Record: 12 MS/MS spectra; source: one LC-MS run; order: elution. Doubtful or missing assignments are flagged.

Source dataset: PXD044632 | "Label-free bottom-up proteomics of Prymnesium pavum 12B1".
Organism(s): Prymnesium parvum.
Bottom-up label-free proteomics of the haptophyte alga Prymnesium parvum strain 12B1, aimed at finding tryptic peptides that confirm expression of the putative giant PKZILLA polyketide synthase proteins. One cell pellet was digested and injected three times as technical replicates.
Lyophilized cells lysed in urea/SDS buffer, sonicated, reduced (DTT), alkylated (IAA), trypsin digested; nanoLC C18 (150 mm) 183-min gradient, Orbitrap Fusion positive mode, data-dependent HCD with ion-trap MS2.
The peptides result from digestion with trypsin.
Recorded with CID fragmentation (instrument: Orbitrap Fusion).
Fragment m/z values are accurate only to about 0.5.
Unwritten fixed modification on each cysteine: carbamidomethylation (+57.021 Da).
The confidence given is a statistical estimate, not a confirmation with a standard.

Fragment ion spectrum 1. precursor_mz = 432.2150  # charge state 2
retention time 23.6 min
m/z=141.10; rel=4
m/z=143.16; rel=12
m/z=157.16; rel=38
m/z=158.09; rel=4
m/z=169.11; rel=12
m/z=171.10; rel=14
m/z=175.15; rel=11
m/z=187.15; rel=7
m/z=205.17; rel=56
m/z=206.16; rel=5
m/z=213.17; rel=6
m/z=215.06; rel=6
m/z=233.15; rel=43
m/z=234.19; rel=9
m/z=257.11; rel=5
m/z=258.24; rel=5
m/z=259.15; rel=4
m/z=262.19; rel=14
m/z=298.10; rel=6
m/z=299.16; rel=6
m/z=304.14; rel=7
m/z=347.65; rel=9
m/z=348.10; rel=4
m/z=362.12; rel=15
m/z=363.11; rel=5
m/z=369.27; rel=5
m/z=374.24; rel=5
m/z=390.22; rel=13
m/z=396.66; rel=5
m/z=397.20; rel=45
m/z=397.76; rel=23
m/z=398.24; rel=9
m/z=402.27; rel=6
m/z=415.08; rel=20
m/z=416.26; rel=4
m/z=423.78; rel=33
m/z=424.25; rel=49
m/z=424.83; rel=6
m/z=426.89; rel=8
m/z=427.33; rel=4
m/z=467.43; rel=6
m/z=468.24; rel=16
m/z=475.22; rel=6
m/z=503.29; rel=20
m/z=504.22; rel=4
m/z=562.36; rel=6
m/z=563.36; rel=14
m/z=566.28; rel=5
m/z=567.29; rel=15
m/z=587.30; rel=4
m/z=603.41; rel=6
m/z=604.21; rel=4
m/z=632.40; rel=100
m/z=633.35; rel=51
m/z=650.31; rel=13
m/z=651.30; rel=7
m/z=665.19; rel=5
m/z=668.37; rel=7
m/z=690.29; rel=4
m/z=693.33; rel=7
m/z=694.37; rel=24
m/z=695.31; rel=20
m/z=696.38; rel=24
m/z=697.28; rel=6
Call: APEVYER
P(correct): 90%
Mods: none | Theoretical neutral mass: 862.4185 Da | Order taken from the database: A1-P2
Fragment annotation: a2 at 141.10 | y1-18 at 157.16 | b2 at 169.11 | y1 at 175.15 | b3 at 298.10 | y2 at 304.14 | b4 at 397.20 | y4 at 566.28

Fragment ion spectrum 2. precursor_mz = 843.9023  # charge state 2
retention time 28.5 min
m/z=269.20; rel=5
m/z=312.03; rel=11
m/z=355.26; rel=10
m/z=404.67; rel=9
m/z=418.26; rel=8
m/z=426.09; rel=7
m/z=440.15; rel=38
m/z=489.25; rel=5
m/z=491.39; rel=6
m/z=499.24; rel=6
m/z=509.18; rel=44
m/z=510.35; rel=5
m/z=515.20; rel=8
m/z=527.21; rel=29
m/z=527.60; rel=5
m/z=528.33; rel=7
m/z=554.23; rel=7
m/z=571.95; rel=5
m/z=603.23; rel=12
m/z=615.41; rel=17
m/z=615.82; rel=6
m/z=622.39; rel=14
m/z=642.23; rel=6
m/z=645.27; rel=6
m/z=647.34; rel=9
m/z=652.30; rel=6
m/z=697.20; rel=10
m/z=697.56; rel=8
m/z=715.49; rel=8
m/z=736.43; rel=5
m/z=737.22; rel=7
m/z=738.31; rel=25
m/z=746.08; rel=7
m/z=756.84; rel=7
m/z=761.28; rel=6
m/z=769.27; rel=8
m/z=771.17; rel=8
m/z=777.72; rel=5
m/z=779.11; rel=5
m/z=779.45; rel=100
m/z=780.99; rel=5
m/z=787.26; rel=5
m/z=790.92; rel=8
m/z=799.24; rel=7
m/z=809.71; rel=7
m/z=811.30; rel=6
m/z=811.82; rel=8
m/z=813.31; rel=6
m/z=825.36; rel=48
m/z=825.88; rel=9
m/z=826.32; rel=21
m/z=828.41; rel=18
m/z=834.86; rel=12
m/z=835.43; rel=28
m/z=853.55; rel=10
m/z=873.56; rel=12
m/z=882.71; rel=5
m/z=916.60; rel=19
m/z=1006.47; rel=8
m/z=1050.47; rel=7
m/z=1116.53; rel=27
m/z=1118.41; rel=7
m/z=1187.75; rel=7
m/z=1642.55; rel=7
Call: KANGEAAEEGEANQLR
P(correct): 90%
Mods: none | Theoretical neutral mass: 1685.7969 Da | Organism: Prymnesium parvum | Order taken from the database: K1-E5, G10-R16
Fragment annotation: b6-17 at 554.23 | b7 at 642.23 | y7-18 at 769.27 | y7 at 787.26 | precursor-18(2+) at 834.86 | y8 at 916.60 | y10 at 1116.53 | y11 at 1187.75

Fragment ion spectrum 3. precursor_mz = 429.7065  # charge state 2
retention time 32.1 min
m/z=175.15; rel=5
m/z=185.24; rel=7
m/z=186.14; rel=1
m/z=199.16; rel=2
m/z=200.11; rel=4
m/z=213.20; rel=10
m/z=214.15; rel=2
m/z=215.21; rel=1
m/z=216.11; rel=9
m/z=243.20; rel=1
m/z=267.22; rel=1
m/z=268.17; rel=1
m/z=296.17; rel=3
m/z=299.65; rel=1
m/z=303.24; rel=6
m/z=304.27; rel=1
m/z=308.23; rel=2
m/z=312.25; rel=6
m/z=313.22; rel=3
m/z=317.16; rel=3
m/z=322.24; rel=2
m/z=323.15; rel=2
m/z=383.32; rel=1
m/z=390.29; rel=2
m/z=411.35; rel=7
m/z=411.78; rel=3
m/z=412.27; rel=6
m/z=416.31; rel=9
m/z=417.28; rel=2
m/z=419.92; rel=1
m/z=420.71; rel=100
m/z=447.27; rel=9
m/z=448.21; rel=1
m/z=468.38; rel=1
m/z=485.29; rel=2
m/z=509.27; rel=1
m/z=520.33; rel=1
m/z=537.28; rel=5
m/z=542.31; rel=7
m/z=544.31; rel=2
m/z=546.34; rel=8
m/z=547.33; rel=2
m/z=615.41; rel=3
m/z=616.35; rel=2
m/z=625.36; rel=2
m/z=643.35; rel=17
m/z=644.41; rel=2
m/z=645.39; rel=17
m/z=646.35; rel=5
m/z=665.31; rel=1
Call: TNTGYFR
P(correct): 95%
Mods: none | Theoretical neutral mass: 857.4032 Da | Order taken from the database: T1-N2
Fragment annotation: y1 at 175.15 | b2 at 216.11 | b3 at 317.16 | precursor-18(2+) at 420.71 | y3 at 485.29 | b5 at 537.28 | y4 at 542.31 | y5 at 643.35 | y5 isotope at 644.41

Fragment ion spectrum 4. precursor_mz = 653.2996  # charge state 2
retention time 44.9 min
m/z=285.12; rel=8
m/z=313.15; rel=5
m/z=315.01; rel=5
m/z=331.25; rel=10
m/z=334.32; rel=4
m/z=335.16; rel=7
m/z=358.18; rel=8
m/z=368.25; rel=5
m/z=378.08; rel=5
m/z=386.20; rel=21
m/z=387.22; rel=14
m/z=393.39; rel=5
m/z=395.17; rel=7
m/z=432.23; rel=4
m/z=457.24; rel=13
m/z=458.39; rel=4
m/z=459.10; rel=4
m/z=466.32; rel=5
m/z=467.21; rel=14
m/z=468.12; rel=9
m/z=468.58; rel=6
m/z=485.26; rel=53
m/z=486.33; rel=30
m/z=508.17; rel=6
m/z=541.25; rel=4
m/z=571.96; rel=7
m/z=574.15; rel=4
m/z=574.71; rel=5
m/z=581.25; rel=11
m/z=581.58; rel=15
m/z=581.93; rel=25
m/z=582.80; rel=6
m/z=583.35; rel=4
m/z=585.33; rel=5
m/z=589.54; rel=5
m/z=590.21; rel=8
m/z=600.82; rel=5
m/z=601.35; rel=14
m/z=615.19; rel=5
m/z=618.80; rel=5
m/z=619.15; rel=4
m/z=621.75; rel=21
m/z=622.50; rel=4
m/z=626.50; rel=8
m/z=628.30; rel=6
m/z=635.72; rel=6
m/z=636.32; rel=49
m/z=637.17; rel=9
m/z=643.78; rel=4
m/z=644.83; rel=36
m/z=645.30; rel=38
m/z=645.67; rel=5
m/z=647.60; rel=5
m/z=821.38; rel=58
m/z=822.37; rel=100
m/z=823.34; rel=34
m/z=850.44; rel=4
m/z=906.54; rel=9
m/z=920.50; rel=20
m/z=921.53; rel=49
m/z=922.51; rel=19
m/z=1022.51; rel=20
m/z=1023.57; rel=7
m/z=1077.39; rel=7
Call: AASGVVPSEDDMK
P(correct): 99%
Mods: none | Theoretical neutral mass: 1304.5918 Da | Organism: Prymnesium parvum | Order taken from the database: A1-V5, P7-E9, D10-K13
Fragment annotation: a5 at 358.18 | b5-18 at 368.25 | b5 at 386.20 | a6 at 457.24 | b6-18 at 467.21 | b6 at 485.26 | y4 at 508.17 | y5-18 at 619.15 | y7 at 821.38 | y8 at 920.50

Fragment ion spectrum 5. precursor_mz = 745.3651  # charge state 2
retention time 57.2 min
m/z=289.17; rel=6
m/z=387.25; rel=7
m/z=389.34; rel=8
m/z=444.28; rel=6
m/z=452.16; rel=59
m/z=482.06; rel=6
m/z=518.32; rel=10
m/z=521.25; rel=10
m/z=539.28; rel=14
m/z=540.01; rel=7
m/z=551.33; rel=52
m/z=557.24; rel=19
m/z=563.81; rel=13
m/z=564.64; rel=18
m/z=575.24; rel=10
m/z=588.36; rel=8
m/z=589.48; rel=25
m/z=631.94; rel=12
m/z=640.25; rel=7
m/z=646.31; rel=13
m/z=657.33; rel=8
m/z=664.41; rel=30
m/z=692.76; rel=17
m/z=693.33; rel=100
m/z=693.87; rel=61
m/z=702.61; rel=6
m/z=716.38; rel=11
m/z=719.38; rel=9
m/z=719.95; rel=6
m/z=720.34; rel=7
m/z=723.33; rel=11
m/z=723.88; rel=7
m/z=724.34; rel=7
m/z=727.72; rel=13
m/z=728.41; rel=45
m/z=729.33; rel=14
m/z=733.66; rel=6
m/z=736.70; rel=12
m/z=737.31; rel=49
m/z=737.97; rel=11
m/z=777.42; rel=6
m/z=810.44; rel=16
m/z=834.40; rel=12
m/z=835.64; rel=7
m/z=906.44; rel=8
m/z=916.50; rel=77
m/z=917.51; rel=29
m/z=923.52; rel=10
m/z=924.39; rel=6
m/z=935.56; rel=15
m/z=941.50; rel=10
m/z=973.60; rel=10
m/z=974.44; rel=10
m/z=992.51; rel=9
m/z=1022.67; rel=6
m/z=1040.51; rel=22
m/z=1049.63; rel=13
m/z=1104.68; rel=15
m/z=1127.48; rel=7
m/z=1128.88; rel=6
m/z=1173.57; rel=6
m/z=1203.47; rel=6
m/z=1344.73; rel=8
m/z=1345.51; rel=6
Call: DSALMQQQAQLEK
P(correct): 90%
Mods: none | Theoretical neutral mass: 1488.7242 Da | Organism: Prymnesium parvum | Order taken from the database: D1-L4, L11-K13
Fragment annotation: b4 at 387.25 | y3 at 389.34 | b5 at 518.32 | y5 at 588.36 | b6 at 646.31 | y6 at 716.38 | precursor-18(2+) at 736.70 | precursor-17(2+) at 737.31 | b9 at 973.60

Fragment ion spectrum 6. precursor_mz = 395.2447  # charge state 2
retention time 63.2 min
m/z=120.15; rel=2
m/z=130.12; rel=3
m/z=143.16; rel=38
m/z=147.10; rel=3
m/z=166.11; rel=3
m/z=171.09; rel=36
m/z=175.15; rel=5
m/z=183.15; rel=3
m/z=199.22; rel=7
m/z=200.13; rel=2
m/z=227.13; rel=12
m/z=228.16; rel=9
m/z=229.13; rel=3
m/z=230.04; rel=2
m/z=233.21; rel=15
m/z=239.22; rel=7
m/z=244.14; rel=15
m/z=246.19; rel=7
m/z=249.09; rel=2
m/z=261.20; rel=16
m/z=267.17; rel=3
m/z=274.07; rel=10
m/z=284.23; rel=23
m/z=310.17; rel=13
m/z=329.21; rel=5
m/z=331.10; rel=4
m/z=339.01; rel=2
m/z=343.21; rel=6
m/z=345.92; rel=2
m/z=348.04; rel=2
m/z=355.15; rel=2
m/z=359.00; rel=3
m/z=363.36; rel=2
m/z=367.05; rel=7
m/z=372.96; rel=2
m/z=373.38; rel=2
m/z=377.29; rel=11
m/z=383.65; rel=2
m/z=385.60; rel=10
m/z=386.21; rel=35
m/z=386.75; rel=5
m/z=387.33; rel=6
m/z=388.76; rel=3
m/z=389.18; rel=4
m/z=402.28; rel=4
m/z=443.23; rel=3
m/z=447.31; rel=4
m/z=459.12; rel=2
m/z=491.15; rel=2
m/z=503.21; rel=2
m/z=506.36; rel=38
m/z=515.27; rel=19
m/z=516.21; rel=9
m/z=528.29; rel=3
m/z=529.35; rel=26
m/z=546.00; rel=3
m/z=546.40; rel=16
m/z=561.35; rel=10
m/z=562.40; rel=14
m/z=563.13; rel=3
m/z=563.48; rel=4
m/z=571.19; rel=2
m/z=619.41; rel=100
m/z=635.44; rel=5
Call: GLLYVPK
P(correct): 99%
Mods: none | Theoretical neutral mass: 788.4796 Da | Organism: Prymnesium parvum | Order taken from the database: G1-L2
Fragment annotation: y1-17 at 130.12 | a2 at 143.16 | y1 at 147.10 | b2 at 171.09 | y2-17 at 227.13 | y2 at 244.14 | b3 at 284.23 | y5(2+) at 310.17 | y3 at 343.21 | precursor-18(2+) at 386.21 | b4 at 447.31 | y4 at 506.36 | b5-18 at 528.29 | b5 at 546.40 | y5 at 619.41

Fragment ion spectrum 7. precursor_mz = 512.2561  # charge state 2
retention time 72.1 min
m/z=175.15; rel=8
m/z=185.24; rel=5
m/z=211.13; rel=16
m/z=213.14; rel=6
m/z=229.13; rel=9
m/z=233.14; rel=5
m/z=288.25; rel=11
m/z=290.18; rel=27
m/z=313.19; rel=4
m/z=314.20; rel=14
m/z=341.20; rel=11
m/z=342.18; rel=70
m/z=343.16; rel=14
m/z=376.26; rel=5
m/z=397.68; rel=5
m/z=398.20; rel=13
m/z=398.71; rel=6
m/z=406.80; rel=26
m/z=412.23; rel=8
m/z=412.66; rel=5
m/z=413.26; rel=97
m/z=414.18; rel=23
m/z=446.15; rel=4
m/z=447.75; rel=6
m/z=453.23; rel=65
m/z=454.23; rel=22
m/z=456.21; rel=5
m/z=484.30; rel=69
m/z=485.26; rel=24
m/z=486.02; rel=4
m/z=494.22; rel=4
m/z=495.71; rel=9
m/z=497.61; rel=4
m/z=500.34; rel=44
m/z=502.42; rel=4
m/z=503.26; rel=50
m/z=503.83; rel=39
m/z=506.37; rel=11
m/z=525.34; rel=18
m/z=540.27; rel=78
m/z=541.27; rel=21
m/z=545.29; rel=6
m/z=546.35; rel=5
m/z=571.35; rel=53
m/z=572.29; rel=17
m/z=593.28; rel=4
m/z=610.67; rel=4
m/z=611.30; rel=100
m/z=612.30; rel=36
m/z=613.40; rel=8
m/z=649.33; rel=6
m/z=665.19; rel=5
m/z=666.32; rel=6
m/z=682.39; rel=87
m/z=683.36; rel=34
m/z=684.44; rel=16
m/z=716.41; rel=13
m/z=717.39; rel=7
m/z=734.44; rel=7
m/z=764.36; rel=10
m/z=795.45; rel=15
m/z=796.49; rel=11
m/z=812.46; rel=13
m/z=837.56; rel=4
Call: [+42.0106]-SVIAASYDR
P(correct): 99%
Mods: acetylation on the N-terminus | Theoretical neutral mass: 1022.5033 Da | Organism: Prymnesium parvum | Order taken from the database: none
Fragment annotation: y1 at 175.15 | b2-18 at 211.13 | b2 at 229.13 | y2 at 290.18 | a3 at 314.20 | b3 at 342.18 | y7(2+) at 398.20 | b4 at 413.26 | b4 isotope at 414.18 | y8(2+) at 447.75 | y3 at 453.23 | y3 isotope at 454.23 | b5 at 484.30 | b5 isotope at 485.26 | precursor-18(2+) at 503.26 | y4 at 540.27 | y4 isotope at 541.27 | b6 at 571.35 | b6 isotope at 572.29 | y5-18 at 593.28 | y5 at 611.30 | y5 isotope at 612.30 | y6 at 682.39 | y6 isotope at 683.36 | b7-18 at 716.41 | b7-18 isotope at 717.39 | b7 at 734.44 | y7 at 795.45

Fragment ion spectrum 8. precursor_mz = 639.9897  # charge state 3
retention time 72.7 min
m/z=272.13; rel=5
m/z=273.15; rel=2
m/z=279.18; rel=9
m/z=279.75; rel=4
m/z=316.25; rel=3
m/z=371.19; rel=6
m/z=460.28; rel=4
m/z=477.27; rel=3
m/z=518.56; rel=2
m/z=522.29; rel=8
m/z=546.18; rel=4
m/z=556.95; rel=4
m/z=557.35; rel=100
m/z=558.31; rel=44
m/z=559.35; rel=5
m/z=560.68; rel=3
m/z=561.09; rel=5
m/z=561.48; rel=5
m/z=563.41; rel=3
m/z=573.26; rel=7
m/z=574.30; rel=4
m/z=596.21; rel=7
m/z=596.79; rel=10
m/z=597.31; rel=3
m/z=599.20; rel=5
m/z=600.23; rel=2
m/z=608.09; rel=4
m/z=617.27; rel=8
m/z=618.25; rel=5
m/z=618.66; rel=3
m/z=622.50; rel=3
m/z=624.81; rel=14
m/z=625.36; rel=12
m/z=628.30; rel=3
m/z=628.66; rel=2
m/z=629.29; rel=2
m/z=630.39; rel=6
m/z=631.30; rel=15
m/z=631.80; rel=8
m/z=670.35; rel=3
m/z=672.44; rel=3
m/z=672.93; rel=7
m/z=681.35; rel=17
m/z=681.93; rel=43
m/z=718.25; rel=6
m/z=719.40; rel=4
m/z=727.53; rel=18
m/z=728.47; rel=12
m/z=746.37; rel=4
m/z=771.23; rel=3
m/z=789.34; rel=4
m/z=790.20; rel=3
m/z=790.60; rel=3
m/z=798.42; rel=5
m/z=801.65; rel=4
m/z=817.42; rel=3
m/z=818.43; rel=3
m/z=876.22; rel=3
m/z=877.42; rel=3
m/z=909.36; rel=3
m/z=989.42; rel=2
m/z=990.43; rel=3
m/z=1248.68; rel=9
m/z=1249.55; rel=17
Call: AATSGGTATASPFAGLPAANGK
P(correct): 90%
Mods: none | Theoretical neutral mass: 1916.9592 Da | Organism: Prymnesium parvum | Order taken from the database: A1-T7, S11-F13, A18-K22
Fragment annotation: y6(2+) at 279.18 | y5 at 460.28 | b7 at 546.18 | y6 at 557.35 | y6 isotope at 558.31 | b8 at 617.27 | b15(2+) at 624.81 | y7 at 670.35 | b16(2+) at 681.35 | b9 at 718.25 | y8 at 727.53 | b10 at 789.34 | y9 at 798.42 | b15 at 1248.68

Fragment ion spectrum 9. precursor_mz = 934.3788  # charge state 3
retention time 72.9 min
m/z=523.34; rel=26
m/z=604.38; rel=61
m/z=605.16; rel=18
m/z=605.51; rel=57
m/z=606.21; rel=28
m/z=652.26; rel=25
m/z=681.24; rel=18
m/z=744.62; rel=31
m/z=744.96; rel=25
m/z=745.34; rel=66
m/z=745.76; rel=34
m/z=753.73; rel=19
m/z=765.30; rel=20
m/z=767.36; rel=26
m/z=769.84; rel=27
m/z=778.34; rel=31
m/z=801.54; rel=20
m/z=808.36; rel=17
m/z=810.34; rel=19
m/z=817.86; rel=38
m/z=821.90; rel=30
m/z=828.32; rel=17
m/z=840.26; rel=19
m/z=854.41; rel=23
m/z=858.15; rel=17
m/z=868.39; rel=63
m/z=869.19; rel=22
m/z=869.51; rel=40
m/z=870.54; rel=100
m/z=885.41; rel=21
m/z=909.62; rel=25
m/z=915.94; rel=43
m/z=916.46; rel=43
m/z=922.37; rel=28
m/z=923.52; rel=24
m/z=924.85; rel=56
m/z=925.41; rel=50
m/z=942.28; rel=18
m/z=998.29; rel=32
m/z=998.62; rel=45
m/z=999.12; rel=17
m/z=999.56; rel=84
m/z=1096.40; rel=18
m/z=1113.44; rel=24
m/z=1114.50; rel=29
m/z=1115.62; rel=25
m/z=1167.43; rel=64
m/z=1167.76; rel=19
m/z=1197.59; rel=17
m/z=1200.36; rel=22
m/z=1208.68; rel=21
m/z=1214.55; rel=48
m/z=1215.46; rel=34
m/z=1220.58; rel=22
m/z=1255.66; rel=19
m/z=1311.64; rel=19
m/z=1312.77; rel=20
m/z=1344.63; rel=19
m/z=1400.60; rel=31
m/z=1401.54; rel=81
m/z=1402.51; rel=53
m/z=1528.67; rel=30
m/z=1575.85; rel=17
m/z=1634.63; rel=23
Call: GHSSYVNSCCPANEAPFLCTGSDDR
P(correct): 60%
Fragment annotation: b7 at 745.34 | y7 at 810.34 | b15(2+) at 817.86 | y10 at 1167.43 | y11-18 at 1220.58 | b15 at 1634.63

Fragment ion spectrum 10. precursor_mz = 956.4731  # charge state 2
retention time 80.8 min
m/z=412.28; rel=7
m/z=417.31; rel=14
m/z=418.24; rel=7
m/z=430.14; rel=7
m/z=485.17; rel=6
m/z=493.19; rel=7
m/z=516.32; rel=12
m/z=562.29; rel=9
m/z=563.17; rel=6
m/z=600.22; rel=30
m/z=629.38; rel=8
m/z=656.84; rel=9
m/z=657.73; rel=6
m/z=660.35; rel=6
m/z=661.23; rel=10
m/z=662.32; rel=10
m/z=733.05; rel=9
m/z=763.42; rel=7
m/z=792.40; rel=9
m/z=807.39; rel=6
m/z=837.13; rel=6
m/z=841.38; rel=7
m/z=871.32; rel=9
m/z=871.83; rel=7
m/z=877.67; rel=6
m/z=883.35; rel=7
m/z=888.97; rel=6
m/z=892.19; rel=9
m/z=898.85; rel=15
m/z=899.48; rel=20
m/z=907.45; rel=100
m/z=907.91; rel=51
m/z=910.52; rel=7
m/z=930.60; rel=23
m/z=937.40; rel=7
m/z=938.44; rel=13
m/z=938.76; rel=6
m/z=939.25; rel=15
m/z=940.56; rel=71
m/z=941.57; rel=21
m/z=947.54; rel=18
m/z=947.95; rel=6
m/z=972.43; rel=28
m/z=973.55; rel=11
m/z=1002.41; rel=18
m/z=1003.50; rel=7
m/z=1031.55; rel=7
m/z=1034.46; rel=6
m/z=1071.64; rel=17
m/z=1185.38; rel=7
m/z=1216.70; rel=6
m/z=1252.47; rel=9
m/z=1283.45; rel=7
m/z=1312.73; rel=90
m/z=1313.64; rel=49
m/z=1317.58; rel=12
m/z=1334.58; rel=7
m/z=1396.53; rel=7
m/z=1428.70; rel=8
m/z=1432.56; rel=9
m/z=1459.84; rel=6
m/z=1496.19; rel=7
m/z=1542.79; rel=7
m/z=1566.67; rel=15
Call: VAEANDPGSMPDVLVAQAK
P(correct): 99%
Mods: none | Theoretical neutral mass: 1910.9408 Da | Organism: Prymnesium parvum | Order taken from the database: V1-A2, E3-N5, P7-S9, P11-V13, Q17-K19
Fragment annotation: y4 at 417.31 | b5 at 485.17 | y5 at 516.32 | b6 at 600.22 | y6 at 629.38 | y13(2+) at 656.84 | b9 at 841.38 | y17(2+) at 871.32 | y9 at 940.56 | y9 isotope at 941.57 | precursor-18(2+) at 947.54 | b10 at 972.43 | b10 isotope at 973.55 | y10 at 1071.64 | b13 at 1283.45 | y13 at 1312.73 | y13 isotope at 1313.64 | b14 at 1396.53 | b16 at 1566.67

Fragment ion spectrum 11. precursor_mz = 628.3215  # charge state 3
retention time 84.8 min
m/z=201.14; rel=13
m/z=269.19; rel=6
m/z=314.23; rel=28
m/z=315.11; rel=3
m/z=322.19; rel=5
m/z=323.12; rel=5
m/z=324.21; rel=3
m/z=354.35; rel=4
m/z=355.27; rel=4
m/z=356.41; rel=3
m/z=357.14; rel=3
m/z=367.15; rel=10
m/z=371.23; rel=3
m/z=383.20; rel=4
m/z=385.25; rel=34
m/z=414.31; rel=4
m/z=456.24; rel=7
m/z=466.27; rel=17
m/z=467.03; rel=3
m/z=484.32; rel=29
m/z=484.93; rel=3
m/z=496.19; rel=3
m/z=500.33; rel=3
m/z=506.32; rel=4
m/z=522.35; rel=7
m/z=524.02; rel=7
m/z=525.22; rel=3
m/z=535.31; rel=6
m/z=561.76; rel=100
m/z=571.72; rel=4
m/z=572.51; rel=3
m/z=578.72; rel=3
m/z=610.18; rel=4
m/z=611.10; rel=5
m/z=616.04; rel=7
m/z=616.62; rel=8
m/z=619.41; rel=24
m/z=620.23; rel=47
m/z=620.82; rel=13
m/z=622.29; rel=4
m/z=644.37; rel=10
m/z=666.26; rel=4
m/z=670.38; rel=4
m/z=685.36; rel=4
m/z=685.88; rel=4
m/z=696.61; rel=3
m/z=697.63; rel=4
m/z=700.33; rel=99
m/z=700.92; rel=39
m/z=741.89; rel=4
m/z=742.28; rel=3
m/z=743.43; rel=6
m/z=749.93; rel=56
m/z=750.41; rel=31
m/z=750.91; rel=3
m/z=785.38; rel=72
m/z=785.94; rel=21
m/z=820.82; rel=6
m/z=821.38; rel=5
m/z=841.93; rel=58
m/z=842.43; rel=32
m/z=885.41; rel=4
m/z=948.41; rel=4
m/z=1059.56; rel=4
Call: SLLAVCPNNNEVHIFR
P(correct): 99%
Mods: only the fixed ones | Theoretical neutral mass: 1881.9520 Da | Organism: Prymnesium parvum | Order taken from the database: S1-L2, P7-I14, F15-R16
Fragment annotation: b2 at 201.14 | b3 at 314.23 | y2 at 322.19 | b4-18 at 367.15 | b4 at 385.25 | b5-18 at 466.27 | b5 at 484.32 | y14(3+) at 561.76 | y10(2+) at 620.23 | b6 at 644.37 | y11(2+) at 700.33 | y12(2+) at 749.93 | y13(2+) at 785.38 | y14(2+) at 841.93

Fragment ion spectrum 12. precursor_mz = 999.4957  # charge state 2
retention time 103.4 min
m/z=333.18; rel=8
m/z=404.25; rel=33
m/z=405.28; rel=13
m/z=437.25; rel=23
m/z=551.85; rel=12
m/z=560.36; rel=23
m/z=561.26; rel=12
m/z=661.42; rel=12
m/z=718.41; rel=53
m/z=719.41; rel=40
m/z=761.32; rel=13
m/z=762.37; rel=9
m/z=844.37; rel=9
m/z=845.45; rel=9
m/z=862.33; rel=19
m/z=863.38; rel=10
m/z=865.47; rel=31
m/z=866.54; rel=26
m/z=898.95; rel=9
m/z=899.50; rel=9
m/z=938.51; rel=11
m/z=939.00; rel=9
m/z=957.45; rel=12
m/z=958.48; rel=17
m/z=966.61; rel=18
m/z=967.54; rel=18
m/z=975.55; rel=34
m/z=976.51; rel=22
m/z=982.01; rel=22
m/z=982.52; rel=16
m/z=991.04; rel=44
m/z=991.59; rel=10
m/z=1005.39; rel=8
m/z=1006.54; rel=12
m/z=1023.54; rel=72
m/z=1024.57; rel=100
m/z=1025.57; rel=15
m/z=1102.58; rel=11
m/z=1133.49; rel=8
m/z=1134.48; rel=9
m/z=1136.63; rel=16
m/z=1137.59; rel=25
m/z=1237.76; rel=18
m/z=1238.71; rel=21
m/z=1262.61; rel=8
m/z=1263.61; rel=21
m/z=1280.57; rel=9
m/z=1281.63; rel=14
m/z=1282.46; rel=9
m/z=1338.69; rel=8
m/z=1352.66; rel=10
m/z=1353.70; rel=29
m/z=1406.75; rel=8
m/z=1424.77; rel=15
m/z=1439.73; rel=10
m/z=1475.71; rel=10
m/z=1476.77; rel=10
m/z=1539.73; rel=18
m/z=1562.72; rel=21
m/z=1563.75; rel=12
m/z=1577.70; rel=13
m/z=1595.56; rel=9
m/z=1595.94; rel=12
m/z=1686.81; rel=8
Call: AIGAFDADTLGTFGTGVATGR
P(correct): 99%
Mods: none | Theoretical neutral mass: 1996.9854 Da | Organism: Prymnesium parvum | Order taken from the database: A1-A7, G16-V17, T19-R21
Fragment annotation: y3 at 333.18 | y4 at 404.25 | y4 isotope at 405.28 | y6 at 560.36 | y7 at 661.42 | y8 at 718.41 | b8 at 761.32 | b9-18 at 844.37 | b9 at 862.33 | b9 isotope at 863.38 | y9 at 865.47 | b10-18 at 957.45 | y10 at 966.61 | b10 at 975.55 | b10 isotope at 976.51 | y11-18 at 1005.39 | y11-17 at 1006.54 | y11 at 1023.54 | b12 at 1133.49 | y12 at 1136.63 | y13 at 1237.76 | b13-18 at 1262.61 | b13 at 1280.57 | y14 at 1352.66 | y15-17 at 1406.75